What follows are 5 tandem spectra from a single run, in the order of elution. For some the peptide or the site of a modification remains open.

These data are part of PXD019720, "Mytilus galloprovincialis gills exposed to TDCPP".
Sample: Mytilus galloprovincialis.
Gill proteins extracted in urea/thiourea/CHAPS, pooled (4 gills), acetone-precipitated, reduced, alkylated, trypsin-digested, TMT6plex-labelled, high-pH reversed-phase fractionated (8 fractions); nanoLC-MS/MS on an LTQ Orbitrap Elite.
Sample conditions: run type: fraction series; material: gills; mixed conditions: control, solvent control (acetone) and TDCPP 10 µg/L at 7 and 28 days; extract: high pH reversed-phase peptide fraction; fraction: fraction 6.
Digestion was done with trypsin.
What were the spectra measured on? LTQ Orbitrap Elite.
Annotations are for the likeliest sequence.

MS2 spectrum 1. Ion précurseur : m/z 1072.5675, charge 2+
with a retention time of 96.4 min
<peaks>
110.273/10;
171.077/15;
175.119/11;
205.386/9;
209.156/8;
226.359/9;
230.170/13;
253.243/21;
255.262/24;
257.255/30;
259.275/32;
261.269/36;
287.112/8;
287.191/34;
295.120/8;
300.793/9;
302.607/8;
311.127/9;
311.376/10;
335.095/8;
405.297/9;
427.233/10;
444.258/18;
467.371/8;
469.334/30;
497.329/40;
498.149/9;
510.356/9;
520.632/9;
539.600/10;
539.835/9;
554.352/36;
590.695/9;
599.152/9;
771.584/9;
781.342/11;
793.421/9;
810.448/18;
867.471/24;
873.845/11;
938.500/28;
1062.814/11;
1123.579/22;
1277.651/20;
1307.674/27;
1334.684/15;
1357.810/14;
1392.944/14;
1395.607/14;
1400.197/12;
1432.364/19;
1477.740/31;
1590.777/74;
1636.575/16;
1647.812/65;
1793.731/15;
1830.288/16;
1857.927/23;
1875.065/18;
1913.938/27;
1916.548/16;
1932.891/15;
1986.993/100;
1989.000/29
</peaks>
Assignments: y1+ = 175.119, y4+ = 444.258, y8+ = 810.448, y9+ = 867.471, y10+ = 938.500, y12+ = 1123.579, y14+ = 1307.674, y16+ = 1477.740, y17+ = 1590.777, y18+ = 1647.812, y20+ = 1857.927, b1+ = 287.191, b3+ = 497.329, b4+ = 554.352, b12+ = 1277.651, b13+ = 1334.684, y4-NH3+ = 427.233, y8-NH3+ = 793.421, a3+ = 469.334, internal GP(+15.99) = 171.077, tag ion = 230.170
What it could be:
* (+229.16)-GPLGP(+15.99)P(+15.99)GPSGQAGPP(+15.99)GVP(+15.99)GVR (70%)

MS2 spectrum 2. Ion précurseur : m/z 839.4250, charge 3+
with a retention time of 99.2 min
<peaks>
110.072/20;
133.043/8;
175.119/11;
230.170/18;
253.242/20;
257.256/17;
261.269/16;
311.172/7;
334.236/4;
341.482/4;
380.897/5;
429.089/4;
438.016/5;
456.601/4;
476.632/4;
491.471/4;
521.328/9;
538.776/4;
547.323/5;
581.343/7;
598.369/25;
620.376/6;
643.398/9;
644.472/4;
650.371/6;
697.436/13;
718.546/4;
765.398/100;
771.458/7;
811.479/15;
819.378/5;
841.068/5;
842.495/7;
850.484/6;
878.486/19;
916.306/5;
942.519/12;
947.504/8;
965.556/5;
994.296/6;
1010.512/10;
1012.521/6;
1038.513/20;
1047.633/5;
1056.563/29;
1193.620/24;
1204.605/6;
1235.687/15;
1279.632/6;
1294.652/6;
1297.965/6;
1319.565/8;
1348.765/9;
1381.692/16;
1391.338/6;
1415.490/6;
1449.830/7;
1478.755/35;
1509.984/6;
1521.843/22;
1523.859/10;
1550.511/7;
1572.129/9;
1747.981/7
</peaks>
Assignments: y1+ = 175.119, y5+ = 598.369, y6+ = 697.436, y7+ = 811.479, y8+ = 942.519, y9+ = 1056.563, y10+ = 1193.620, y12+ = 1381.692, y13+ = 1478.755, b2+ = 521.328, b3+ = 650.371, b4+ = 765.398, b5+ = 878.486, b6+ = 1038.513, y5-NH3+ = 581.343, a5+ = 850.484, a6+ = 1010.512, internal NVP = 311.172, imm(H) = 110.072, imm(C(cam)) = 133.043, tag ion = 230.170
What it could be:
* K(+229.16)YEDIC(+57.02)PSTHNMNVPNVIR (98%)

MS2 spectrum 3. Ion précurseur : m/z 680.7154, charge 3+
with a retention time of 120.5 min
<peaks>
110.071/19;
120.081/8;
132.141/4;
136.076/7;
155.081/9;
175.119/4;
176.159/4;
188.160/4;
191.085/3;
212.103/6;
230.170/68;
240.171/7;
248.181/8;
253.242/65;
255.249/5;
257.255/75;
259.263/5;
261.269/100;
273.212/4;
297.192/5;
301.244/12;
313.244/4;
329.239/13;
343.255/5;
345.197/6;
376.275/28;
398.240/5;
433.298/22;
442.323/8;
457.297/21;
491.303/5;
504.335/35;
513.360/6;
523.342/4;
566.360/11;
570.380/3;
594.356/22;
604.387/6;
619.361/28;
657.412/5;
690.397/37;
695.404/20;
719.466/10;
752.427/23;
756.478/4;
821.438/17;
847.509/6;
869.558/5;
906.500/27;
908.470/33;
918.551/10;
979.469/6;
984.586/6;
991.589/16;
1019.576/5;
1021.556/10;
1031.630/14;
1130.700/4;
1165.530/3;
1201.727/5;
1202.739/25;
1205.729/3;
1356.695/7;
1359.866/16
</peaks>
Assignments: y1+ = 376.275, y2+ = 433.298, y3+ = 504.335, y4+ = 619.361, y5+ = 690.397, y6+ = 821.438, y7+ = 908.470, y8+ = 1021.556, b1+ = 343.255, b2+ = 457.297, b3+ = 594.356, b4+ = 695.404, b5+ = 752.427, b7+ = 906.500, b8+ = 1019.576, a3+ = 566.360, a8+ = 991.589, internal GPG = 212.103, imm(H) = 110.071, tag ion = 230.170
What it could be:
* (+229.16)-LNHTGPGILSMAN(+0.98)AGK(+229.16) (99%)

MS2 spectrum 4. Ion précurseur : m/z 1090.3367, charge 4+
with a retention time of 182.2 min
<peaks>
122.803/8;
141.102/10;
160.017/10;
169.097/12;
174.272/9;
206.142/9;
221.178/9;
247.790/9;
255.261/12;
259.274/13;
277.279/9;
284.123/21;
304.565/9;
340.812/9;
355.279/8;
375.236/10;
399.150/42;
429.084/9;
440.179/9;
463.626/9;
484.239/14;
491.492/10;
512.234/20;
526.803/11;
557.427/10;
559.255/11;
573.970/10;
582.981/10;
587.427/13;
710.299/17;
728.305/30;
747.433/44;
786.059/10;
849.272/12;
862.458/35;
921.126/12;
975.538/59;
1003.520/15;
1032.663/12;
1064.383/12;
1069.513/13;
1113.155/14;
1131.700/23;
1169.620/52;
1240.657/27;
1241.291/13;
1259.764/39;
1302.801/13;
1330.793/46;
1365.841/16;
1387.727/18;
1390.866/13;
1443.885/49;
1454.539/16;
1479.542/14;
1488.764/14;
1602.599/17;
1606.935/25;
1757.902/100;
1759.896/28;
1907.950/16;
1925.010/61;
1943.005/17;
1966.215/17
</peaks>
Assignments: y3+ = 375.236, y7+ = 747.433, y8+ = 862.458, y9+ = 975.538, y10+ = 1169.620, y11+ = 1240.657, y12+ = 1387.727, y13+ = 1488.764, y16+ = 1757.902, b1+ = 587.427, b7+ = 1131.700, b8+ = 1259.764, b9+ = 1330.793, b10+ = 1443.885, b11+ = 1606.935, b33++ = 1943.005, a9+ = 1302.801, internal PA-CO = 141.102, internal PA = 169.097, internal PAD = 284.123, internal PADD = 399.150, internal PADDL = 512.234
What it could be:
* (+229.16)-K(+229.16)GSITSVQAIYVPADDLTDPAPATTFAH(+57.02)LDATTVLSR (40%)

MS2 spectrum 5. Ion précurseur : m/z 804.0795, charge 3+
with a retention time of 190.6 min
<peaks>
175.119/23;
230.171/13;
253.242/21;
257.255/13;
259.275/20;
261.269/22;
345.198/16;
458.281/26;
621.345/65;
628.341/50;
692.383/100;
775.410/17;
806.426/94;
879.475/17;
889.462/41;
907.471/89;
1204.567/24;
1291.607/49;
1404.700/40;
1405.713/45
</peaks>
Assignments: y1+ = 175.119, y6+ = 628.341, y7+ = 775.410, y12+ = 1204.567, y13+ = 1291.607, y14+ = 1404.700, b1+ = 345.198, b2+ = 458.281, b3+ = 621.345, b4+ = 692.383, b5+ = 806.426, b6+ = 907.471, b6-H2O+ = 889.462, a6+ = 879.475, tag ion = 230.171, y14+ isotope = 1405.713
What it could be:
* (+229.16)-DLYANTVLSGGT(-18.01)TMFPGIADR (35%)
* (+229.16)-DLYANTVLSGGTT(-18.01)MFPGIADR (35%)
* (+229.16)-DLYANTVLS(-18.01)GGTTMFPGIADR (15%)
The peaks do not settle the modification site.